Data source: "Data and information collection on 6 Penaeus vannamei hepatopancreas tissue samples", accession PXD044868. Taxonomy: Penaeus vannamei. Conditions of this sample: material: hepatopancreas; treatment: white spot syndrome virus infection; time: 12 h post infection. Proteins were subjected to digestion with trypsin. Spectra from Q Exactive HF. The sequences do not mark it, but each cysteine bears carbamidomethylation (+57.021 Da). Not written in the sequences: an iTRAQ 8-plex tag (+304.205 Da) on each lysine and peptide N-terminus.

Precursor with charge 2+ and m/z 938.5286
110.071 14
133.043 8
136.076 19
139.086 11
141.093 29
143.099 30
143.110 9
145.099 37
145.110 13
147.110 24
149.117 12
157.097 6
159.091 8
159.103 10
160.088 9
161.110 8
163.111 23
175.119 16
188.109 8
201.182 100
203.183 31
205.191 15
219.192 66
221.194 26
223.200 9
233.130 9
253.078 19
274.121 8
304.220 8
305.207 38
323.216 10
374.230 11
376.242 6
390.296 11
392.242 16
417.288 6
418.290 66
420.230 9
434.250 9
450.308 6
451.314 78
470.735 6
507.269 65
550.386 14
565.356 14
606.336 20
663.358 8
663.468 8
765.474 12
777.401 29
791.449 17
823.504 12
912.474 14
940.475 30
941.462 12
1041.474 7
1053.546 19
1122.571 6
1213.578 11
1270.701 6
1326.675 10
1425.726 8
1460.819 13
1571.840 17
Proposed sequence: SDVGNYICLVK (very strong, 99%)
Calculated monoisotopic mass: 1875.0385 Da | Matched intensity: 31% | Cleavages seen: 10 of 10 | Residues the ladder does not order: none
Explained peaks: 451.31 y1; 550.39 y2; 663.47 y3; 823.50 y4; 1270.70 y8; 392.24 b1; 507.27 b2; 606.34 b3; 663.36 b4; 777.40 b5; 940.48 b6; 1053.55 b7; 1213.58 b8; 1326.68 b9; 1425.73 b10; 912.47 a6; 133.04 C(cam) immonium; 136.08 Y immonium